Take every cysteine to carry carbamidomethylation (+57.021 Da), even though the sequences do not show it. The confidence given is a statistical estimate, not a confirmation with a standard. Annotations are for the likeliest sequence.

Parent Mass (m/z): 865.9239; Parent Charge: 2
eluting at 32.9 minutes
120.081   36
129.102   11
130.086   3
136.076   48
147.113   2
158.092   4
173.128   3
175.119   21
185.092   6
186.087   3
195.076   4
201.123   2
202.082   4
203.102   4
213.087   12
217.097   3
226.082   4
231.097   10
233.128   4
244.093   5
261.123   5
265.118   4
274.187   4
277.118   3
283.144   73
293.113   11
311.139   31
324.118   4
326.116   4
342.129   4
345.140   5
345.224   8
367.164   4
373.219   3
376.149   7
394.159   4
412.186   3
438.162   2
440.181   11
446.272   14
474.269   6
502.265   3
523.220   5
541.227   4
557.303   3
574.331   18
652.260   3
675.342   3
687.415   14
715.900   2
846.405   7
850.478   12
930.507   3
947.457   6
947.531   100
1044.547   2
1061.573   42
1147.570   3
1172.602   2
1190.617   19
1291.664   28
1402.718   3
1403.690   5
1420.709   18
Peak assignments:
120.081,imm F
136.076,imm Y
158.092,y1-NH3
175.119,y1
203.102,int. ET-CO
213.087,int. ET-H2O
226.082,int. EN-H2O
231.097,int. ET
233.128,int. PY-CO
244.093,int. EN
261.123,int. PY
265.118,int. YE-CO
274.187,y2
283.144,a2
293.113,int. YE
311.139,b2
345.140,int. TEN
345.224,y3
376.149,int. YET-H2O
394.159,int. YET
412.186,a3
440.181,b3
446.272,y4
474.269,y8^2
502.265,int. PYLQ
523.220,b4-H2O
541.227,b4
557.303,y5-NH3
574.331,y5
652.260,b5-H2O
687.415,y6
850.478,y7
930.507,y8-NH3
947.531,y8
1044.547,y9-NH3
1061.573,y9
1172.602,y10-H2O
1190.617,y10
1291.664,y11
1403.690,y12-NH3
1420.709,y12
Peptide: FYETENPYLQTAVR
P(correct): 0.99
Modifications: none
Chemical formula: C79H115N19O25
Calculated monoisotopic mass: 1729.8312 Da
Error: +1.2 ppm
Bonds covered: 12 of 13
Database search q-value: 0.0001
Organism: Roseburia intestinalis
Order not shown by the fragments: F1-Y2

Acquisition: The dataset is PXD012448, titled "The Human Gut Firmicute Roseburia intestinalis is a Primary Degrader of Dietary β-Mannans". The sample was sourced from Roseburia intestinalis L1-82. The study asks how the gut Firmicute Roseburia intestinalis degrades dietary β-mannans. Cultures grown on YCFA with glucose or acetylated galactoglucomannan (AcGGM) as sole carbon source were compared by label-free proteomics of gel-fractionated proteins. Recorded for this sample: strain: L1-82; genome: PRJNA30005; medium: YCFA with 0.5% glucose; time: mid-exponential phase. Enzyme used for proteolysis: trypsin. The instrument in this experiment was Q Exactive; ions were fragmented by HCD.